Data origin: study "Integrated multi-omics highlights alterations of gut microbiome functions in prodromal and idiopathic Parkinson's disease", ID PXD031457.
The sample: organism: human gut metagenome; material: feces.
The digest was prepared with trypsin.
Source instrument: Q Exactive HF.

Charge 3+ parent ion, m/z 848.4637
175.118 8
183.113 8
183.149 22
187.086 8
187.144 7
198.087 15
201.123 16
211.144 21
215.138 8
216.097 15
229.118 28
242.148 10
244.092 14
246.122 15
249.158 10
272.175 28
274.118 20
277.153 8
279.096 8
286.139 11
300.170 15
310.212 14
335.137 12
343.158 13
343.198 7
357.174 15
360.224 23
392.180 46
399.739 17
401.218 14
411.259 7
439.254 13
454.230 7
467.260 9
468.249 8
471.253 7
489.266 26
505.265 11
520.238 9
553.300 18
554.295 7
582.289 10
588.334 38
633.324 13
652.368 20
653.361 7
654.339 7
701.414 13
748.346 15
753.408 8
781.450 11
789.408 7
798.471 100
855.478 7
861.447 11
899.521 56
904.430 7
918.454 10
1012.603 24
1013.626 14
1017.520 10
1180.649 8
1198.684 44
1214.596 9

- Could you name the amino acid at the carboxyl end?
  K, lysine.

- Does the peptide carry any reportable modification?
  The answer is no.

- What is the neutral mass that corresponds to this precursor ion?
  Take the m/z, subtract 1.00728, multiply what remains by 3, and you get 2542.369 Da.

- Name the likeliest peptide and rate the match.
  LDYLQDLGVNTIWITPIVENVK - 99%

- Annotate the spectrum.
  798.471: y7
899.521: y8
392.180: b3
1198.684: y10
588.334: y5
272.175: int(IW-CO)
229.118: b2
489.266: y4
1012.603: y9
360.224: y3
183.149: int(PI-CO)
211.144: int(PI)
652.368: int(PIVENV)
553.300: int(PIVEN)
399.739: y7 2+
201.123: a2
198.087: int(NT-H2O)
357.174: int(LQD)
216.097: int(NT)
300.170: int(IW)
748.346: b6
401.218: int(TIW)
310.212: int(PIV)
244.092: int(QD)
343.158: int(VEN)
633.324: b5
439.254: int(PIVE)
701.414: y6
505.265: b4
781.450: y7-NH3
286.139: int(DLG)
918.454: b8
242.148: int(LQ)
1017.520: b9
249.158: int(YL-CO)
520.238: int(DYLQ)
1214.596: b11-H2O
277.153: int(YL)
215.138: int(TI)
279.096: int(DY)
343.198: y3-NH3
471.253: y4-H2O
187.144: int(TI-CO)
411.259: int(TPIV)